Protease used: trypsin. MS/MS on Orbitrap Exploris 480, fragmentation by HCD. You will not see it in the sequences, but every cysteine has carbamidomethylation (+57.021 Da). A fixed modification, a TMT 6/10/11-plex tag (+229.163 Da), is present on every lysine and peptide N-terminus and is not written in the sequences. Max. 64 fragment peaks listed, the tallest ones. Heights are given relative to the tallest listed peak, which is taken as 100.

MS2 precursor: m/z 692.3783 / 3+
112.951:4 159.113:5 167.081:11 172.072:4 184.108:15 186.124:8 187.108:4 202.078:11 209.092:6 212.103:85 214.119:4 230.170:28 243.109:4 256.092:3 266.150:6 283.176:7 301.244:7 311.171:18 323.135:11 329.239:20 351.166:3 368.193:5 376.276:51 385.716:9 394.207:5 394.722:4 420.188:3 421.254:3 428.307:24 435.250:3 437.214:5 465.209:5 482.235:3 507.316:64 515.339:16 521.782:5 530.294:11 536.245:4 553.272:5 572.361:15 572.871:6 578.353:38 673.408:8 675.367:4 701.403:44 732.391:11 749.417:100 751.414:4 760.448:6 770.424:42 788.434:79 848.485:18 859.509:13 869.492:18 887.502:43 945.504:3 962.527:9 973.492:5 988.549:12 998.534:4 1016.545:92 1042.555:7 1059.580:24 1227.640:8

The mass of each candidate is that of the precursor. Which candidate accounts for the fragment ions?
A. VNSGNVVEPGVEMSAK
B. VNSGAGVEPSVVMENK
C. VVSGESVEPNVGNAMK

Candidate C: VVSGESVEPNVGNAMK.

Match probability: 99%
Peak identities: 159.11 = int. VS-CO, 172.07 = int. GN, 184.11 = int. PN-CO, 186.12 = int. NV-CO, 187.11 = int. VS, 212.10 = int. PN, 214.12 = int. NV, 230.17 = whole tag, 243.11 = int. GNA, 301.24 = a1+, 311.17 = int. PNV, 329.24 = b1+, 368.19 = int. PNVG, 376.28 = y1+, 428.31 = b2+, 482.24 = int. PNVGN, 507.32 = y2+, 515.34 = b3+, 521.78 = y8-NH3++, 530.29 = y8++, 553.27 = int. PNVGNA, 572.36 = b4+, 578.35 = y3+, 673.41 = a5+, 675.37 = y4-NH3+, 701.40 = b5+, 732.39 = y5-NH3+, 749.42 = y5+, 770.42 = b6-H2O+, 788.43 = b6+, 848.49 = y6+, 859.51 = a7+, 869.49 = b7-H2O+, 887.50 = b7+, 945.50 = y7-NH3+, 962.53 = y7+, 988.55 = a8+, 998.53 = b8-H2O+, 1016.55 = b8+, 1042.56 = y8-NH3+, 1059.58 = y8+, 1227.64 = b10+